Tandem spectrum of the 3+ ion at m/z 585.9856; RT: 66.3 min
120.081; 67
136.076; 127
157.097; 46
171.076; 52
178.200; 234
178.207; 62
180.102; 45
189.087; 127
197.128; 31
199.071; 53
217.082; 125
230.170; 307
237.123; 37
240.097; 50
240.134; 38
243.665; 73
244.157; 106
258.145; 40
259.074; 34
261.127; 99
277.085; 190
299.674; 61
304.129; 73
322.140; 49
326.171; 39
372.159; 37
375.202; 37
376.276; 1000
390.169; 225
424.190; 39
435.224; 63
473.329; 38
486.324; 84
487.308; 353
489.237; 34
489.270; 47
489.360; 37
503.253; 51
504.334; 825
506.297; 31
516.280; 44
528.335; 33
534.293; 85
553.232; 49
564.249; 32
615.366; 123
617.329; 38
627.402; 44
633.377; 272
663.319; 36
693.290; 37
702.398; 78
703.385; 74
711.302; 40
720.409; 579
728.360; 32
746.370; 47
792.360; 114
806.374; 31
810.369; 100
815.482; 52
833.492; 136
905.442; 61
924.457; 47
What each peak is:
376.276	y1
504.334	y2
633.377	y3
720.409	y4
833.492	y5
157.097	b2
258.145	b3
534.293	b5
810.369	b7
486.324	y2-H2O
487.308	y2-NH3
244.157	y2-NH3^2+
615.366	y3-H2O
702.398	y4-H2O
703.385	y4-NH3
815.482	y5-H2O
240.134	b3-H2O
516.280	b5-H2O
617.329	b6-CH4SO
663.319	b6-H2O
746.370	b7-CH4SO
792.360	b7-H2O
905.442	b8-H2O
506.297	a5
189.087	internal-SE-CO
199.071	internal-SE-H2O
217.082	internal-SE
259.074	internal-M[+15.9949]E-H2O
261.127	internal-LM[+15.9949]
277.085	internal-M[+15.9949]E
304.129	internal-GTY-H2O
322.140	internal-GTY
372.159	internal-LM[+15.9949]E-H2O
390.169	internal-LM[+15.9949]E
424.190	internal-YLM[+15.9949]
435.224	internal-GTYL
503.253	internal-LM[+15.9949]EL
553.232	internal-YLM[+15.9949]E
136.076	Y immonium
230.170	whole tag
Putative peptide: VGTYLM[+15.9949]ELLSEQK[+229.1629] - confident
Modified residues: oxidation on M6 and a TMT 6/10/11-plex tag on K13; Chemical formula: C75[13C]4H131N16[15N]O25S; Calculated monoisotopic mass: 1754.9327 Da; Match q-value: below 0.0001; Protein match: Ethanolamine-phosphate phospho-lyase (Etnppl, Q8BWU8); Observed mass: 1754.935 Da

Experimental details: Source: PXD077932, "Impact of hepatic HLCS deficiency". The specimen is from Mus musculus. Conditions of this sample: run type: fraction series; material: liver; genotype: Hlcs floxed; time: 24 h fasted; tmt mix: eGFP-injected control and iCre-injected Hlcs liver knockout; fraction: 3. The protein sample was treated with trypsin for digestion. Data were collected with HCD fragmentation on Orbitrap Fusion Lumos.